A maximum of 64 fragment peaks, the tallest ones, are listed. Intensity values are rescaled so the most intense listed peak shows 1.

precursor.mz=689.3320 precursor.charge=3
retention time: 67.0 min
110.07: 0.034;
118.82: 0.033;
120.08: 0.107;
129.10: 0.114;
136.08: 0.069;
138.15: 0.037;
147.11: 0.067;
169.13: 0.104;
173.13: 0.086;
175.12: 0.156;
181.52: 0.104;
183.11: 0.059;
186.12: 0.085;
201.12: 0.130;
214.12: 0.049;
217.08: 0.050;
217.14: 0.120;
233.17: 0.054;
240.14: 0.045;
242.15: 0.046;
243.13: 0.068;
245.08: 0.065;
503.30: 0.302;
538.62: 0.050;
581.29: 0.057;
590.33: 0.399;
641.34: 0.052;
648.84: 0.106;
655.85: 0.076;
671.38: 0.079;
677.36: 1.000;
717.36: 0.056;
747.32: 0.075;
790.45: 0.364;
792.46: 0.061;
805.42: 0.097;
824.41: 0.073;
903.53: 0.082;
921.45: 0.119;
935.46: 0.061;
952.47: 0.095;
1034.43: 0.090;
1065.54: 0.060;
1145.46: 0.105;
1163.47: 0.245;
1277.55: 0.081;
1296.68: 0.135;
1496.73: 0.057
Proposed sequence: VGDSTTGEATDELLSSGATVR
Match probability: 90%
Not ruled out: none found
Modifications: none
Calculated monoisotopic mass: 2064.9811 Da
Matched intensity: 60%
Cleavages seen: 8 of 20
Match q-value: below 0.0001
Source protein: DNA-directed RNA polymerase subunit (POLR1A, S8F472)
Protein positions: 2184-2204
Species: Toxoplasma gondii
Observed mass: 2064.974 Da
Residues the ladder does not order: V1-E8, A9-D11, G17-V20
Peaks accounted for:
677.36: y7
590.33: y6
790.45: y8
503.30: y5
1163.47: b12
175.12: y1
201.12: internal-LS
129.10: a2
1145.46: b12-18
1034.43: b11
173.13: internal-LS-28
903.53: y9
747.32: b8
243.13: internal-EL
245.08: internal-DE
183.11: internal-LS-18
217.08: internal-TD

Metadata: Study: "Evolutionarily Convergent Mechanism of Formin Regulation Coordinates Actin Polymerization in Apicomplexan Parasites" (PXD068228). Sample: Toxoplasma gondii ME49. Conditions of this sample: strain: ME49; extract: in-gel tryptic digest. Cleaved with trypsin. Instrument for these spectra: Orbitrap Eclipse.